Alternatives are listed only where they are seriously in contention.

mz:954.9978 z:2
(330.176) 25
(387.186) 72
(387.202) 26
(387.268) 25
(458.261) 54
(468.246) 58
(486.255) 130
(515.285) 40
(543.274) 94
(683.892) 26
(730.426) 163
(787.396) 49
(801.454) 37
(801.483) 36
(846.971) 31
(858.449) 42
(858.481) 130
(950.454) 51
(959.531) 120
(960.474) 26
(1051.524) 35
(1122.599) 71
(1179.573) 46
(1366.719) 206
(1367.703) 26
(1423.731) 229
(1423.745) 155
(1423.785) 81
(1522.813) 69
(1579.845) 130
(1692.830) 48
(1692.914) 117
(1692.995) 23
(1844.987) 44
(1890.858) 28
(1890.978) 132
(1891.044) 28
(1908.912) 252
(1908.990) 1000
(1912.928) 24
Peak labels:
387.268 → y3 +VLR
730.426 → y6 +PM(ox)V
801.454 → y7 +A
858.481 → y8 +G
959.531 → y9 +T
1122.599 → y10 +Y
1366.719 → y12 +PF
1423.745 → y13 +G
1522.813 → y14 +V
1579.845 → y15 +G
1692.914 → y16 +L
846.971 → y16(2+)
387.186 → b4
486.255 → b5 +V
543.274 → b6 +G
787.396 → b8 +PF
950.454 → b9 +Y
1051.524 → b10 +T
1179.573 → b12 +GA
468.246 → b5-18
458.261 → a5
515.285 → a6
1908.990 → precursor
Candidate: SELGVGPFYTGAPM(ox)VVLR (99%)
Chemical formula: C87H137N21O25S | Precursor mass error: -0.2 ppm | Share of listed intensity explained: 72% | Order not fixed by the main ion series: S1-E2, P7-F8, P13-V15, V16-R18

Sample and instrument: The sample analysed here came from Oryza sativa. Digestion was done with trypsin. Spectra were recorded on autoflex using CID fragmentation.